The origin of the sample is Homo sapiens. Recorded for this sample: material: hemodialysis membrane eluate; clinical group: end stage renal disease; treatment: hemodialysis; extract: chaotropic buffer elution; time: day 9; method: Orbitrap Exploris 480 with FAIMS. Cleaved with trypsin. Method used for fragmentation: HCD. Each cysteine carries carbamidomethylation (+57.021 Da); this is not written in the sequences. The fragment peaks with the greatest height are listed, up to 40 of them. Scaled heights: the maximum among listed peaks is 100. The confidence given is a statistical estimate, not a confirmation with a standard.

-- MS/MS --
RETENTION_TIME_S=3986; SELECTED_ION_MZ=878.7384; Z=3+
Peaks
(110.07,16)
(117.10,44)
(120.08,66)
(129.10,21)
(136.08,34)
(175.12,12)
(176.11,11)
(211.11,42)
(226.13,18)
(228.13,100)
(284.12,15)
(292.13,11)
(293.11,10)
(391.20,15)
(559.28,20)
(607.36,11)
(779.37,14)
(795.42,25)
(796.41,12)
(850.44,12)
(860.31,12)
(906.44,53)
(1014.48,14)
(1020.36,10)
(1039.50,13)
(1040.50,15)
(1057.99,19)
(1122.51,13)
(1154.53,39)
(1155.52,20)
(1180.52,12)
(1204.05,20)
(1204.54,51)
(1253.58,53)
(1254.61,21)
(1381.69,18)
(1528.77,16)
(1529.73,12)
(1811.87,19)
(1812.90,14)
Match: VQYESSEPADFKVDEDGMVYAVR (0.99)
Modified residues: none
Calculated monoisotopic mass: 2633.1955 Da
Error: -0.8 ppm
Explained intensity: 66%
Backbone bonds with an ion: 13 of 22
Protein match: Cadherin-2 (CDH2, P19022)
Location: 69-91
Order not shown by the fragments: V1-Q2, S6-E7, P8-D10, E15-D16, G17-M18, V19-V22
Peak labels: {"y1 +R": 175.12, "y5": 607.36, "y7 +GM": 795.42, "y9 +ED": 1039.50, "y10 +D": 1154.53, "y11 +V": 1253.58, "y12 +K": 1381.69, "y13 +F": 1528.77, "y16 +PAD": 1811.87, "y16^2": 906.44, "y18^2 +SE": 1014.48, "y19^2 +S": 1057.99, "y20^2 +E": 1122.51, "y21^2 +Y": 1204.05, "b2 +VQ": 228.13, "b3 +Y": 391.20, "b2-NH3": 211.11, "int PAD": 284.12, "int QY": 292.13, "int YE": 293.11, "immonium F": 120.08, "immonium Y": 136.08, "y9 13C": 1040.50}